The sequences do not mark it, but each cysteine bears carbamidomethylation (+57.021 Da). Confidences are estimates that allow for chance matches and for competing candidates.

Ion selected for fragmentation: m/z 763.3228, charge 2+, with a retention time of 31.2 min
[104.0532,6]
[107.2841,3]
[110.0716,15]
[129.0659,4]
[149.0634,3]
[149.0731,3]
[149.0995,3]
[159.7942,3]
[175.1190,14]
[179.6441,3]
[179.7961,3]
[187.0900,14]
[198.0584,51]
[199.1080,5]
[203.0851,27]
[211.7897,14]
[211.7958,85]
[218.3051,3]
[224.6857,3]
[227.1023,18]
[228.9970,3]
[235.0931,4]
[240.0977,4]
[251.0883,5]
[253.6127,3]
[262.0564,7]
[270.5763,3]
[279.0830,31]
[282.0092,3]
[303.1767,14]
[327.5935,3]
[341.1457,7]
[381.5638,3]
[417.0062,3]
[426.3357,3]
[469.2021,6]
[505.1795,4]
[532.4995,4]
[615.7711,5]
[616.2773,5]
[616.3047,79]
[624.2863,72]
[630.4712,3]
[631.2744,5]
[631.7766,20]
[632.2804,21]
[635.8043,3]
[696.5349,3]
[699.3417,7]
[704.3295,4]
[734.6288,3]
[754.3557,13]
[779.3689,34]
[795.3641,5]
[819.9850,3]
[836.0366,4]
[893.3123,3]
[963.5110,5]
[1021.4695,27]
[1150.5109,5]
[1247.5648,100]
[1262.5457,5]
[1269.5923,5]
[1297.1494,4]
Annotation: y1 +R = 175.1190 | y2 +Q = 303.1767 | y5 +PSE = 616.3047 | y6 +Y = 779.3689 | y8 +NQ = 1021.4695 | y9 +E = 1150.5109 | y10 +P = 1247.5648 | y10 2+ = 624.2863 | b2 +MM(ox) = 279.0830 | b4 +PE = 505.1795 | y10-NH3 2+ = 615.7711 | b7-NH3 = 893.3123 | a2 = 251.0883 | int. PE-CO = 199.1080 | int. PE = 227.1023 | int. PEN = 341.1457 | int. PENQ = 469.2021 | immonium M = 104.0532 | y10-NH3 2+ iso1 = 616.2773
Candidate: MM(ox)PENQYPSEQR (prob. 0.55) or M(ox)MPENQYPSEQR (prob. 0.45)
Same sequence; the site is what is uncertain.
Organism: Homo sapiens
Measured neutral mass: 1524.631 Da

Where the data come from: The sample was sourced from Homo sapiens. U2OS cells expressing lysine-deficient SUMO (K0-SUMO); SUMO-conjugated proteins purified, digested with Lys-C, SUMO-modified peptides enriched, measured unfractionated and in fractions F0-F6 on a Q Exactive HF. Sample conditions: strain: U2OS; material: cells; extract: SUMO-modified peptides enriched; method: Q Exactive HF, fractionated; fraction: fraction 1. Frag. method: HCD.